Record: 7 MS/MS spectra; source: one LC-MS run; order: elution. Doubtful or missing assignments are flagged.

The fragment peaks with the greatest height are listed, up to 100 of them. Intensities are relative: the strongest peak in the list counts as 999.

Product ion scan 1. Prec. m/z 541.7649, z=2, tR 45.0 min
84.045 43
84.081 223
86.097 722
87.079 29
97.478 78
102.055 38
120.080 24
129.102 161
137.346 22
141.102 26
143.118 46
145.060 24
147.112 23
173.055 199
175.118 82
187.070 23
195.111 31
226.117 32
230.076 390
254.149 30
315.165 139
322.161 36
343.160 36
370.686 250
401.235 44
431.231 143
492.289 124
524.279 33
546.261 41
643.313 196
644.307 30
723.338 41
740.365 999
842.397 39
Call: unidentified

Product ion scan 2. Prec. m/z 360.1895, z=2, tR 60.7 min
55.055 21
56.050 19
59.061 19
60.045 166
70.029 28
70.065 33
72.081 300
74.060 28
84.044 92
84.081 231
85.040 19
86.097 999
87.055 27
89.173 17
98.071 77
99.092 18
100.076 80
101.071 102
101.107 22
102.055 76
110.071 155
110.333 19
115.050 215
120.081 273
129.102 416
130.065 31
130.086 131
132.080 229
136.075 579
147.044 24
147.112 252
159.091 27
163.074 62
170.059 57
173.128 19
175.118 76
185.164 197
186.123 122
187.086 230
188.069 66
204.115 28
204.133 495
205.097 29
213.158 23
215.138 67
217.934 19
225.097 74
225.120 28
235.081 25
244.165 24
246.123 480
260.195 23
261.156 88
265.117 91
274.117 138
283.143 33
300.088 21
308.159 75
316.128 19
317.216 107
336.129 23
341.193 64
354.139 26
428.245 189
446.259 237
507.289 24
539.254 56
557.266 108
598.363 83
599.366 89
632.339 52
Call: unknown

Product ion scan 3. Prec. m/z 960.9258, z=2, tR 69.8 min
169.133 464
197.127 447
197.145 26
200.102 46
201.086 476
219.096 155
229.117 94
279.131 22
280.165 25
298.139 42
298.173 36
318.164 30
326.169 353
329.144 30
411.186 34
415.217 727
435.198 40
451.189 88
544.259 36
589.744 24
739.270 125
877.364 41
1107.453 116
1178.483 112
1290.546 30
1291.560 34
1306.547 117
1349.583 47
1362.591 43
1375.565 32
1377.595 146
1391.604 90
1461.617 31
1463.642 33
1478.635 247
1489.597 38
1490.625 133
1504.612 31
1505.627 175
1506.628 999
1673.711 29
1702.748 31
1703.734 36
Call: unassigned

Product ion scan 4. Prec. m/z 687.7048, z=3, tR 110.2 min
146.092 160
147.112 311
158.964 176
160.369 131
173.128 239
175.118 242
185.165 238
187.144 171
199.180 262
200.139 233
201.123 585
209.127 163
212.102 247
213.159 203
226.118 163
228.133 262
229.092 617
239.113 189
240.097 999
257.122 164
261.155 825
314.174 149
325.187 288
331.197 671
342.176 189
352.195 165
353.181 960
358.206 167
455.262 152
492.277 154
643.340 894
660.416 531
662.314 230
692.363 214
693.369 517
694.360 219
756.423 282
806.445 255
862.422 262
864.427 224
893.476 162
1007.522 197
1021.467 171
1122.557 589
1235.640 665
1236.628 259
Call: not identified

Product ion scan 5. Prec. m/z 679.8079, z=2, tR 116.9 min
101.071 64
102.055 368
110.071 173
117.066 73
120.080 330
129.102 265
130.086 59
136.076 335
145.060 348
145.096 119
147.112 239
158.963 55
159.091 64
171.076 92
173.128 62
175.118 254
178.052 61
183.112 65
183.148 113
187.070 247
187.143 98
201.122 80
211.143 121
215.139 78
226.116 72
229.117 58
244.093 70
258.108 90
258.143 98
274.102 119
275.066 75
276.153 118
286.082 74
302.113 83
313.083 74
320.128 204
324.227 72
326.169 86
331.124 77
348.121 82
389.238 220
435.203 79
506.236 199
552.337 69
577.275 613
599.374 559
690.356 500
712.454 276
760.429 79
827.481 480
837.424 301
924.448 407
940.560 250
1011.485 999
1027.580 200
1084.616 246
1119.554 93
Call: no confident match

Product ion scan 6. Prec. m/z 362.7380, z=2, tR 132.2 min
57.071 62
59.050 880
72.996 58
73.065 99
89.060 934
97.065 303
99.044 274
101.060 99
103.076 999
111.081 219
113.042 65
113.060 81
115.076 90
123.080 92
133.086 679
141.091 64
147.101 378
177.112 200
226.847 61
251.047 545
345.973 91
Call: none found

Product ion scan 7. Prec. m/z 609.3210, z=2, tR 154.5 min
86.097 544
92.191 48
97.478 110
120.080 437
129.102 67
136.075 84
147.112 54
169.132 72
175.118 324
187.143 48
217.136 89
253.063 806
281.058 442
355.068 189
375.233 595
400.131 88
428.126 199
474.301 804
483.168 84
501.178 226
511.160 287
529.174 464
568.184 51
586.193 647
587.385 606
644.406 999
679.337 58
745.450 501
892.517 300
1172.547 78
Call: none found

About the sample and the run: This one is from Saccharomyces cerevisiae. Conditions of this sample: material: whole cell lysate, affinity pulldown eluate; medium: YPD; time: mid-exponential phase. Cleaved with trypsin. Note that the instrument was Q Exactive.